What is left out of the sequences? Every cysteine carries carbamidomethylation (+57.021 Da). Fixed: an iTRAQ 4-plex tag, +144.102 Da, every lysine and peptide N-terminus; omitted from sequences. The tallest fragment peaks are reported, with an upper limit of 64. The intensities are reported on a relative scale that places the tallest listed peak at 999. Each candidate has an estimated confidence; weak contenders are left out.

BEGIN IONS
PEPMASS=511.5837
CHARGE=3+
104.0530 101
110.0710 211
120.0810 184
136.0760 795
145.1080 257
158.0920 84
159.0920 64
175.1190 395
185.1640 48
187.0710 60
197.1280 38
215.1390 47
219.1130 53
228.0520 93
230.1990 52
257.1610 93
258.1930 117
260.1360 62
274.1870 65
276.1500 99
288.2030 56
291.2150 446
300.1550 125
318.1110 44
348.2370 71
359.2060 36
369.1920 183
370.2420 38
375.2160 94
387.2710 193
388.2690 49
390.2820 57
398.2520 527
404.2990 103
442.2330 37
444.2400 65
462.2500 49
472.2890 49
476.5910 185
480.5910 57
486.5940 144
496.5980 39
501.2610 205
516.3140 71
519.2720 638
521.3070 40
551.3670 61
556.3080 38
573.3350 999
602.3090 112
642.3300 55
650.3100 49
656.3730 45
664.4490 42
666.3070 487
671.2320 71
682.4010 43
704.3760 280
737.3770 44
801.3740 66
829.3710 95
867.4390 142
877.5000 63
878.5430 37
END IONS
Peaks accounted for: 104.0530 M immonium | 136.0760 Y immonium | 145.1080 tag ion | 158.0920 y1-17 | 175.1190 y1 | 187.0710 internal GE | 257.1610 y2-17 | 274.1870 y2 | 276.1500 b1 | 300.1550 internal GEL | 318.1110 internal MGE | 370.2420 y3-17 | 375.2160 b2 | 387.2710 y3 | 444.2400 b3-18 | 462.2500 b3 | 501.2610 b4-18 | 516.3140 y4 | 519.2720 b4 | 556.3080 y5-17 | 573.3350 y5 | 602.3090 b5-64 | 666.3070 b5 | 704.3760 y6 | 801.3740 a6 | 829.3710 b6 | 867.4390 y7
Call: MVSGM[+15.9949]YMGELVR (99%)
PTMs: oxidation on M5; Formula: C62[13C]3H109N16[15N]O19S3; Theoretical neutral mass: 1531.7319 Da; Bond coverage: 11 of 11; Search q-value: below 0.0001; From protein: Hexokinase-1 (Hk1, P17710); Species: Mus musculus; Observed mass: 1531.729 Da; Order not fixed by the main ion series: none

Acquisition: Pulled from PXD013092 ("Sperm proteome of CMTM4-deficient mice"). The sample was taken from Mus musculus. Proteins were subjected to digestion with trypsin. Analysis was carried out on Q Exactive.